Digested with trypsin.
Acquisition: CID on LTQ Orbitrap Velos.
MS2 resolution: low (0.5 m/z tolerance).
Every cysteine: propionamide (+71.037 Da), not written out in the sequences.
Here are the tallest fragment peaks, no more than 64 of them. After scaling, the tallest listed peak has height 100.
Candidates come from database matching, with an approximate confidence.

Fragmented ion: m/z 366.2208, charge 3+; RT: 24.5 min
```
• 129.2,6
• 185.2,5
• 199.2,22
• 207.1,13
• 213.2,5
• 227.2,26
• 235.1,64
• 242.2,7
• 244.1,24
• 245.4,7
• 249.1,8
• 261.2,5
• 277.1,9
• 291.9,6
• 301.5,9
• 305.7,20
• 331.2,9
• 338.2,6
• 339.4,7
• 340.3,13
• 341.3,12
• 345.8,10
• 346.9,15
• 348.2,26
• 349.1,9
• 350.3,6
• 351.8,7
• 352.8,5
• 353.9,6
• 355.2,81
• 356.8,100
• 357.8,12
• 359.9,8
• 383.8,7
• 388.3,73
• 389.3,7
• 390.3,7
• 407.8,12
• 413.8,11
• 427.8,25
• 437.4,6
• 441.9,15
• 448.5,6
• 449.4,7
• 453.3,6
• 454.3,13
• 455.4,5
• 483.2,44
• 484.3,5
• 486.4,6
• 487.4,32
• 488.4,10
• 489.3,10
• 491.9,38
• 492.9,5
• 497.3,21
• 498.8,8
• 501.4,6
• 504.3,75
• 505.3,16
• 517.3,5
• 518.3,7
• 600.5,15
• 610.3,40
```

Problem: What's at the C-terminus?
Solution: Lysine (K)

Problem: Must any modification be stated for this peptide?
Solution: The answer is no.

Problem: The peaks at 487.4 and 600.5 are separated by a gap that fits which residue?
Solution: Measured gap 113.1 versus residue mass 113.1: a match to leucine or isoleucine (L/I).

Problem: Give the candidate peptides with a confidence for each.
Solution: NRPEIVGLAK
Conf.: 99%

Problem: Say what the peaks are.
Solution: y(5)++ 244.1; b(4)++ 249.1; b(5)++ 305.7; y(3)+ 331.2; b(6)++ 355.2; b(7)++ 383.8; y(4)+ 388.3; y(4)+ isotope 389.3; y(8)++ 413.8; y(5)+ 487.4; y(5)+ isotope 488.4; y(9)++ 491.9; b(4)+ 497.3; y(6)+ 600.5; b(5)+ 610.3

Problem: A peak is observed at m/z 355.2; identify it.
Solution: What appears at m/z 355.2 is b(6)++, namely the first 6 residues (NRPEIV), charge 2+.